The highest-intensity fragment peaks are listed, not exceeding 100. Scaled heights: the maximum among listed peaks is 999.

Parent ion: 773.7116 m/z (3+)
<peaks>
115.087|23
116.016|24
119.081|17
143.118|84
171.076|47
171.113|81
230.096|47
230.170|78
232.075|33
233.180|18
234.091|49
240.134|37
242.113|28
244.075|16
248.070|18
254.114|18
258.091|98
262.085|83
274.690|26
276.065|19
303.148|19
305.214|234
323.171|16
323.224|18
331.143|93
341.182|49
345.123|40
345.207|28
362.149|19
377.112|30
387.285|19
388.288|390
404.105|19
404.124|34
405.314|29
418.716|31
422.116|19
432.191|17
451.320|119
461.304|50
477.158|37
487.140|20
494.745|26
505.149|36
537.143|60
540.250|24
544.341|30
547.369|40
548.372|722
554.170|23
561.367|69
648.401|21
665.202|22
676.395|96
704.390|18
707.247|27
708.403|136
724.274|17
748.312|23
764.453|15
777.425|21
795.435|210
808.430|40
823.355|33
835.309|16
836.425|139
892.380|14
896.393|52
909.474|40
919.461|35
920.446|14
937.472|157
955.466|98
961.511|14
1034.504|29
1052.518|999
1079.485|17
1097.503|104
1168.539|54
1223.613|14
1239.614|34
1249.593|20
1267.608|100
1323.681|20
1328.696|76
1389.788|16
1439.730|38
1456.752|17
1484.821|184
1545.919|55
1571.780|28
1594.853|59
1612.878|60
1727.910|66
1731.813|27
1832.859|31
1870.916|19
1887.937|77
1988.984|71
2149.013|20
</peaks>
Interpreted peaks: 143.118 a(2); 171.113 b(2); 230.096 internal PC(cam)-CO; 232.075 internal AC(cam); 234.091 internal C(cam)T-CO; 244.075 internal C(cam)T-H2O; 248.070 internal C(cam)S; 258.091 internal PC(cam); 262.085 internal C(cam)T; 274.690 y(2)++; 276.065 internal C(cam)D; 303.148 a(3); 305.214 whole tag; 331.143 b(3); 345.123 internal PC(cam)S; 377.112 internal TC(cam)D; 404.105 internal C(cam)TC(cam)-H2O; 404.124 internal C(cam)DQ; 422.116 internal C(cam)TC(cam); 432.191 b(4); 451.320 y(1); 537.143 internal C(cam)TC(cam)D; 548.372 y(2); 561.367 internal QK(tmtpro); 676.395 internal DQK(tmtpro); 707.247 b(6); 708.403 y(3); 777.425 y(4)-H2O; 795.435 y(4); 835.309 b(7); 836.425 internal C(cam)DQK(tmtpro); 955.466 y(5); 1034.504 y(6)-H2O; 1052.518 y(6); 1239.614 a(8); 1249.593 b(8)-H2O; 1267.608 b(8); 1484.821 y(7); 1612.878 y(8); 1727.910 y(9); 1870.916 y(10)-NH3; 1887.937 y(10); 1988.984 y(11); 2149.013 y(12)
Candidates, best first: {"VAC(cam)TC(cam)DQK(tmtpro)PC(cam)SC(cam)PK(tmtpro)": 0.99}
Elemental formula: C82[13C]14H161N23[15N]4O30S4 | Theoretical neutral mass: 2318.1137 Da | Source protein: Glutamate decarboxylase 2 (Gad2, Q05683) | Protein positions: 71-84 | Taxon: Rattus norvegicus | Precursor neutral mass: 2318.113 Da

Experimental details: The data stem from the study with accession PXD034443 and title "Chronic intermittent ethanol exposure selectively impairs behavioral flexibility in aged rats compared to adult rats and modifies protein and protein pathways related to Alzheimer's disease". Species sampled: Rattus norvegicus. Conditions of this sample: material: hippocampus; time: aged (70 weeks old at start); tmt mix: ethanol gavage and water gavage rats; fraction: 23. The digestion used trypsin. Instrument: Q Exactive HF.